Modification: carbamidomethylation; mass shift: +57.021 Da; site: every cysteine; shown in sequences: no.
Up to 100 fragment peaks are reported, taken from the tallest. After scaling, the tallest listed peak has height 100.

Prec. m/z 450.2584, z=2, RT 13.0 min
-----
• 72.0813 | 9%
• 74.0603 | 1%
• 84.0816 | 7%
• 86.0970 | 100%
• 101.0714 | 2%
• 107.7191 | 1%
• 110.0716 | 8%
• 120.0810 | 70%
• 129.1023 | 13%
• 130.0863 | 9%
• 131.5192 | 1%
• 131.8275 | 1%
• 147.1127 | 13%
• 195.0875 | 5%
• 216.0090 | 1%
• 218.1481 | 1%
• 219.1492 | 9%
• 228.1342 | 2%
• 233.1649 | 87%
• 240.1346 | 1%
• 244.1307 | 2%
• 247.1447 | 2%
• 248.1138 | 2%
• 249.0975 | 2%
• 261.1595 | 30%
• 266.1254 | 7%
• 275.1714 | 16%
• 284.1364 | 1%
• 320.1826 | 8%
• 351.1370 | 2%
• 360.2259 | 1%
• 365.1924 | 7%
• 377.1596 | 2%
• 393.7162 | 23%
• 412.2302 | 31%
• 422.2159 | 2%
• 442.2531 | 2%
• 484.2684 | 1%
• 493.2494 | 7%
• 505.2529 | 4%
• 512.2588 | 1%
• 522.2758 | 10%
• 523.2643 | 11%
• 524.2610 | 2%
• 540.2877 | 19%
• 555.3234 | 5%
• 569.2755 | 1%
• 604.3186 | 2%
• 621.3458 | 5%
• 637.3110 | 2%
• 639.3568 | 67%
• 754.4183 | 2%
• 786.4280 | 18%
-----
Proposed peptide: LFVQHGAK - near certain
Molecular formula: C42H66N12O10; Monoisotopic mass: 898.5025 Da; Backbone bonds with an ion: 7 of 7; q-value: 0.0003; Observed mass: 898.502 Da
Labelled peaks:
72.0813 imm V
84.0816 imm K-NH3
86.0970 imm L/I
101.0714 imm Q
110.0716 imm H
120.0810 imm F
129.1023 y1-H2O
130.0863 y1-NH3
147.1127 y1
195.0875 internal HG
218.1481 y2
219.1492 internal FV-CO
228.1342 internal VQ
233.1649 a2
247.1447 internal FV
261.1595 b2
266.1254 internal QH
275.1714 y3
320.1826 y6(2+)
360.2259 b3
365.1924 internal VQH
393.7162 y7(2+)
412.2302 y4
422.2159 internal VQHG
512.2588 internal FVQH
523.2643 y5-NH3
540.2877 y5
639.3568 y6
786.4280 y7

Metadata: The digest was prepared with trypsin. Run on Q Exactive HF.